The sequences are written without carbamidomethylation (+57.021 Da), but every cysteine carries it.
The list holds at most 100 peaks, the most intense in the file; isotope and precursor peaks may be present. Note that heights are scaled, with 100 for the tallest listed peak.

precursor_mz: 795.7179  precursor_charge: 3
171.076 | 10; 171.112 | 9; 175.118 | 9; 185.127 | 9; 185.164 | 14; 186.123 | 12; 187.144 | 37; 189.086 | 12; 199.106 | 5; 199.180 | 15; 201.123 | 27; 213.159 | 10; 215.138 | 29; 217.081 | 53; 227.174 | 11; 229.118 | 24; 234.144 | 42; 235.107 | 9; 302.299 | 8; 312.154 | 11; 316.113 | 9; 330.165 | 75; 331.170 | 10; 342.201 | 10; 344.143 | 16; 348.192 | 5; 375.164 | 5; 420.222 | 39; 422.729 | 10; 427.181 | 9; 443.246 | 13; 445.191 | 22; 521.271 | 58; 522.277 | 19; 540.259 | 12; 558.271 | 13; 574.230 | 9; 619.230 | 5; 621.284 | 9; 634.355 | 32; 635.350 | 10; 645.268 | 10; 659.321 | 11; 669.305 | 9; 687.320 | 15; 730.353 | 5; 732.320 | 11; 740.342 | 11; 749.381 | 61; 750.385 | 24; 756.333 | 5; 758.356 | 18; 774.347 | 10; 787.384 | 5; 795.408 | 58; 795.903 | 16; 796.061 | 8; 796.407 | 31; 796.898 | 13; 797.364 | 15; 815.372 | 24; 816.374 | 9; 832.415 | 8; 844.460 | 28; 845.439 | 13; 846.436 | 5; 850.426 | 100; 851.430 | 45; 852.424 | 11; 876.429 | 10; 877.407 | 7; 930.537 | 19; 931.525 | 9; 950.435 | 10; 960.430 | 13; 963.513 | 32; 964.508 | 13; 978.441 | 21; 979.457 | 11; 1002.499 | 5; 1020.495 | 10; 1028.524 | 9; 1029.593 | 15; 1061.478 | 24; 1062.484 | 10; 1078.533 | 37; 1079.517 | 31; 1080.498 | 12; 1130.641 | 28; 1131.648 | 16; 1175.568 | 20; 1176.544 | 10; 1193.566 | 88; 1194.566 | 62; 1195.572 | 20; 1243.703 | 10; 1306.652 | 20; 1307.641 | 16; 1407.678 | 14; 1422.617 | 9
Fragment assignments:
y2 +SK	234.144
y3 +W	420.222
y4 +T	521.271
y5 +I	634.355
y6 +D	749.381
y7 +T	850.426
y8 +L	963.513
y9 +D	1078.533
y10 +D	1193.566
y11 +I	1306.652
y12 +T	1407.678
b2 +TD	217.081
b3 +I	330.165
b4 +L	443.246
b5 +D	558.271
b6 +E	687.320
b7 +A	758.356
b8 +G	815.372
b9 +Y	978.441
b13	1422.617
y7-H2O	832.415
y10-H2O	1175.568
y10-NH3	1176.544
b3-H2O	312.154
b5-H2O	540.259
b6-H2O	669.305
b7-H2O	740.342
b8-H2O	797.364
b9-H2O	960.430
b10-H2O	1061.478
a2	189.086
a6	659.321
a8	787.384
int TI-CO	187.144
int IL-CO	199.180
int DI-CO	201.123
int TI	215.138
int IL	227.174
int DI	229.118
int DEA	316.113
int DIL	342.201
int IDD	344.143
int TWS	375.164
int TIDD	445.191
b3 M+1	331.170
y4 M+1	522.277
y6 M+1	750.385
b8 M+1	816.374
y7 M+1	851.430
y8 M+1	964.508
b10-H2O M+1	1062.484
y10 M+1	1194.566
y10 M+2	1195.572
Potential peptides: {"TDILDEAGYTIDDLTDITWSK": "confident, 99%"}
Formula: C105H161N23O40
Calculated monoisotopic mass: 2384.1271 Da
Cleavages seen: 18 of 20
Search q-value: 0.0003
Order taken from the database: T1-D2, S20-K21

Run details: The sample was digested using trypsin.